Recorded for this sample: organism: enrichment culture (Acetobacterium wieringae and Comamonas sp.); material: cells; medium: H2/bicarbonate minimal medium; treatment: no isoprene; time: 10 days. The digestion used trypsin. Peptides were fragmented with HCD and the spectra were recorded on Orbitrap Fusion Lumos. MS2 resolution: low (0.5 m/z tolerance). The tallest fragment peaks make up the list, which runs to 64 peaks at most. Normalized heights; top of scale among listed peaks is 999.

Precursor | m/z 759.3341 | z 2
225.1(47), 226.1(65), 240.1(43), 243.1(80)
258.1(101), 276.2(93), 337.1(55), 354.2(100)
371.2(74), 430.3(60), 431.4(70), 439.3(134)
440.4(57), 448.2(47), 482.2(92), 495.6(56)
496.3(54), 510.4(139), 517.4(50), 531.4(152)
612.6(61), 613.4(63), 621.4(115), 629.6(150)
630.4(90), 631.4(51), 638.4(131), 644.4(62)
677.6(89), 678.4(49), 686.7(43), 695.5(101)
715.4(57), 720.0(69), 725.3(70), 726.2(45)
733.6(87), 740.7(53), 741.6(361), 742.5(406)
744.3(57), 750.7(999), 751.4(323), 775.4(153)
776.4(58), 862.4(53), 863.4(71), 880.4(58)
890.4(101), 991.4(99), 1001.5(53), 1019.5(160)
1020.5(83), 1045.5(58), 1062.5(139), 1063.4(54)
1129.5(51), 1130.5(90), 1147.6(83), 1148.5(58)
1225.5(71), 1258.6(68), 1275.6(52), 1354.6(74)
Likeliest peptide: QNQQEDHQAYEK
Posterior probability: 99%
Mods: none
Error: -0.4 ppm
Fragment assignments: [(225.1, "b2-H2O"), (226.1, "b2-NH3"), (243.1, "b2"), (258.1, "y2-H2O"), (276.2, "y2"), (354.2, "b3-NH3"), (371.2, "b3"), (439.3, "y3"), (482.2, "b4-NH3"), (510.4, "y4 or y8^2"), (621.4, "y5-NH3"), (638.4, "y5"), (695.5, "y11^2"), (715.4, "a6"), (725.3, "b6-H2O"), (750.7, "p-H2O^2"), (775.4, "y6"), (776.4, "y6 iso1"), (862.4, "b7-H2O"), (863.4, "b7-NH3"), (880.4, "b7"), (890.4, "y7"), (991.4, "b8-NH3"), (1001.5, "y8-H2O"), (1019.5, "y8"), (1020.5, "y8 iso1"), (1062.5, "b9-NH3"), (1063.4, "b9-NH3 iso1"), (1129.5, "y9-H2O"), (1130.5, "y9-NH3"), (1147.6, "y9"), (1148.5, "y9 iso1"), (1225.5, "b10-NH3"), (1258.6, "y10-NH3"), (1275.6, "y10"), (1354.6, "b11-NH3")]